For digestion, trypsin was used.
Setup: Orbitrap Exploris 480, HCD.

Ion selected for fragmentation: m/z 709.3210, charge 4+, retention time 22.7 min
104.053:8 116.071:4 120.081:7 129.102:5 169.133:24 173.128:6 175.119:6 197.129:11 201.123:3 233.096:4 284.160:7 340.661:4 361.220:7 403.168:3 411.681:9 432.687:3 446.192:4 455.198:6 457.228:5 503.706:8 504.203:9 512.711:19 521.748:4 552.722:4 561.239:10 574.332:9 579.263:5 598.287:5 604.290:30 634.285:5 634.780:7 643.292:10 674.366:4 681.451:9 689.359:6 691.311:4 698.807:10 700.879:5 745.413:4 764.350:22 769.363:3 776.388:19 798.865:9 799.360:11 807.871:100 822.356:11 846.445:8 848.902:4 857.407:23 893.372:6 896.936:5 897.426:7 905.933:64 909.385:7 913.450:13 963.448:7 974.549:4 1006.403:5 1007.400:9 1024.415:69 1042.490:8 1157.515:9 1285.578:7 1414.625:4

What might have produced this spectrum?
MERSGFNSDPVSLEQDEHSDNVSVR
Confidence: 99%

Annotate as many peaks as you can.
y14++ = 807.871, b9 = 1024.415, y16++ = 905.933, y16+++ = 604.290, internal PV-CO = 169.133, y15++ = 857.407, y13++ = 764.350, b9++ = 512.711, y7 = 776.388, y8 = 913.450, b7 = 822.356, y14-NH3++ = 799.360, internal PV = 197.129, b5 = 561.239, y11++ = 643.292, y12-H2O++ = 698.807, b9-NH3++ = 504.203, y14-H2O++ = 798.865, b7++ = 411.681, y10 = 1157.515, y5 = 574.332, b9-H2O++ = 503.706, imm M = 104.053, y9 = 1042.490, internal PVS = 284.160, y16-NH3++ = 897.426, y17++ = 963.448, y11 = 1285.578, y3 = 361.220, b8 = 909.385, y11-NH3++ = 634.780, imm F = 120.081, y1 = 175.119, internal SL-CO = 173.128, y6 = 689.359, b8++ = 455.198, y10++ = 579.263, b9-H2O = 1006.403, y8++ = 457.228, y11-H2O++ = 634.285, y12 = 1414.625, y9++ = 521.748, b8-H2O++ = 446.192, b10-NH3++ = 552.722, a2 = 233.096, internal SL = 201.123, b7-NH3++ = 403.168

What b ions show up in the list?
b5, b7, b8 and b9.

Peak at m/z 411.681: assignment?
Ion b7++ is the peak at m/z 411.681: the first 7 residues (MERSGFN), charge 2+.

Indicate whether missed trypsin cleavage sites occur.
1; cleavage was missed after R3.

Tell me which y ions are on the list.
y1, y3, y5, y6, y7, y8, y9, y10, y11, y12, y13, y14, y15, y16 and y17.